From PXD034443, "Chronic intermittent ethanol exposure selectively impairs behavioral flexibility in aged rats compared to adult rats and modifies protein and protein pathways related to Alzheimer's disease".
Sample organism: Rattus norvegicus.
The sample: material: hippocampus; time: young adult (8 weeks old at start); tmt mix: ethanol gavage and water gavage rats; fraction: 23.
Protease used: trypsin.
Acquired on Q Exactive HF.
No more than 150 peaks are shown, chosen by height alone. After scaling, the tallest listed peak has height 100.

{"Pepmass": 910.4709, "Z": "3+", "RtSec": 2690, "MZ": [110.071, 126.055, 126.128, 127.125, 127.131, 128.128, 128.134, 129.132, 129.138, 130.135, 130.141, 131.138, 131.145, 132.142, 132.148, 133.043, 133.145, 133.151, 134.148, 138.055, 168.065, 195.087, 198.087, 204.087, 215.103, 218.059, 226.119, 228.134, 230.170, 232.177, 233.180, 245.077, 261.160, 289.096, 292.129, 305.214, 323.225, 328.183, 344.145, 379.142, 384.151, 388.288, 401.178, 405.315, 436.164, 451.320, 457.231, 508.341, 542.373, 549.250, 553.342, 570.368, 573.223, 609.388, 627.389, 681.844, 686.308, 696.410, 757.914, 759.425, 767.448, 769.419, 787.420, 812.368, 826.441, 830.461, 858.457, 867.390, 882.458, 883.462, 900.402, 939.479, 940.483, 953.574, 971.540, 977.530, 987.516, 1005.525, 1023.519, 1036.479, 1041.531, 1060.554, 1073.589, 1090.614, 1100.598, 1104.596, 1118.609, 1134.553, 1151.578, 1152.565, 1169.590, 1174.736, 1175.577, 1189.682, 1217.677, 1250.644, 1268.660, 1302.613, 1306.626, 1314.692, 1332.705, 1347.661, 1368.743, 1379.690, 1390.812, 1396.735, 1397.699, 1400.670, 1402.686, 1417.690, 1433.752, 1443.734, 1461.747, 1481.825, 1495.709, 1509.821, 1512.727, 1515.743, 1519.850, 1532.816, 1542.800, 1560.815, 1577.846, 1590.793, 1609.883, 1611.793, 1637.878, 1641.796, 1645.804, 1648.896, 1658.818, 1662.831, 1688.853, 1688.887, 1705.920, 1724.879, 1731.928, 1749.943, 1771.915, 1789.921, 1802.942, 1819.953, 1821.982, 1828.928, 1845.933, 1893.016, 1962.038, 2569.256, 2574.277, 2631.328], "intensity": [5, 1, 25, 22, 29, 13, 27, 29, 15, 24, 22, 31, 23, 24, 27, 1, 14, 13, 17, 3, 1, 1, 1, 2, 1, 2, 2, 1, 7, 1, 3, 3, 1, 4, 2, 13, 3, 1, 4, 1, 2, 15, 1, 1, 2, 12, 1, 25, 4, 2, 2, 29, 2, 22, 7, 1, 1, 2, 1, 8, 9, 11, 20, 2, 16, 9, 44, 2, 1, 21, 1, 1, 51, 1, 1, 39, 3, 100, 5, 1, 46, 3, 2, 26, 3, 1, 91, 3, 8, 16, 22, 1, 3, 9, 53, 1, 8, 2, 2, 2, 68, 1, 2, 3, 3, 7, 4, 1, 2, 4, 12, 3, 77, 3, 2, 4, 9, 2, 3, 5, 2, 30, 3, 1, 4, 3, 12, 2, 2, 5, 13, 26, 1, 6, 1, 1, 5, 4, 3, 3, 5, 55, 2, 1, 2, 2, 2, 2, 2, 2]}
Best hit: K[TMTpro]HGC[Carbamidomethyl]AFLVDEVQTGGGC[Carbamidomethyl]TGK[TMTpro] [firm, 99%]
Modified residues: a TMTpro tag on K1, carbamidomethylation on C4, carbamidomethylation on C17 and a TMTpro tag on K20
Molecular formula: C104[13C]14H191N29[15N]4O36S2
Precursor error: -0.5 ppm
Bond coverage: 18 of 19
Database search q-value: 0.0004
Taxon: Rattus norvegicus
Measured neutral mass: 2728.391 Da
Order not fixed by the main ion series: K1-H2
Annotation: 1005.53 b6; 1118.61 b7; 1461.75 b10; 1332.71 b9; 1217.68 b8; 940.48 y7; 1041.53 y8; 858.46 b5; 977.53 a6; 131.14 reporter; 1560.82 b11; 129.13 reporter; 570.37 b2; 127.13 reporter; 128.13 reporter; 132.15 reporter; 1090.61 a7; 126.13 reporter; 508.34 y2; 132.14 reporter; 130.14 reporter; 131.15 reporter; 127.13 reporter; 609.39 y3; 130.14 reporter; 1169.59 y9; 883.46 y6; 787.42 b4; 134.15 reporter; 1152.57 y9-NH3; 826.44 y5; 129.14 reporter; 133.15 reporter; 133.15 reporter; 305.21 cleaved tag; 128.13 reporter; 1433.75 a10; 451.32 y1; 769.42 y4; 1512.73 y12; 1189.68 a8; 830.46 a5; 1268.66 y10; 759.43 a4; 1151.58 y9-H2O; 627.39 b3; 1688.89 b12; 1532.82 a11; 110.07 immonium H; 1023.52 y8-H2O; 1397.70 y11; 344.15 internal VDE; 289.10 internal GC[Carbamidomethyl]A; 542.37 a2; 1443.73 b10-H2O; 1379.69 y11-H2O; 1771.92 b13-H2O; 1789.92 b13; 987.52 b6-H2O; 245.08 internal DE; 1100.60 b7-H2O; 1611.79 y13; 436.16 internal GC[Carbamidomethyl]AF; 1314.69 b9-H2O; 1495.71 y12-NH3; 1542.80 b11-H2O; 218.06 internal GC[Carbamidomethyl]; 553.34 b2-NH3; 405.32 a1; 228.13 internal VQ; 1250.64 y10-H2O; 457.23 internal LVDE; 195.09 internal HG; 379.14 internal C[Carbamidomethyl]AF; 133.04 immonium C(cam); 261.16 internal FL; 215.10 internal VD; 1724.88 y14; 1828.93 b14-H2O